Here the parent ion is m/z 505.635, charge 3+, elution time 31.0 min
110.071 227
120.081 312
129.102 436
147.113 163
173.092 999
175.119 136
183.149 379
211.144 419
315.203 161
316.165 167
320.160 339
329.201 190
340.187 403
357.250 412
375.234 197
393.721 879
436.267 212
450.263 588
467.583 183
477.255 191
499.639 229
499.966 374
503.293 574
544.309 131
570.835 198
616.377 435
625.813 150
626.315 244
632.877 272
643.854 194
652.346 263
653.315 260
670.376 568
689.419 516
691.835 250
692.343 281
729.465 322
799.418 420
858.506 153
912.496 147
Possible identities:
  HLRHLEILQLSR - 99%
Mods: none; Theoretical neutral mass: 1513.8841 Da; Matched intensity: 37%; Bonds covered: 9 of 11
What each peak is: 175.12 (y1) | 375.23 (y3) | 503.29 (y4) | 616.38 (y5) | 729.47 (y6) | 858.51 (y7) | 632.88 (y10²⁺) | 689.42 (y11²⁺) | 544.31 (b4) | 329.20 (b5²⁺) | 393.72 (b6²⁺) | 450.26 (b7²⁺) | 570.84 (b9²⁺) | 110.07 (immonium H)

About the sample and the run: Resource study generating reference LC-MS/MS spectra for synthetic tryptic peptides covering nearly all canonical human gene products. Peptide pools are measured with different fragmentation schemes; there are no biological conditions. Sample conditions: run type: standard. Fragmentation: HCD. Source: synthetic peptides.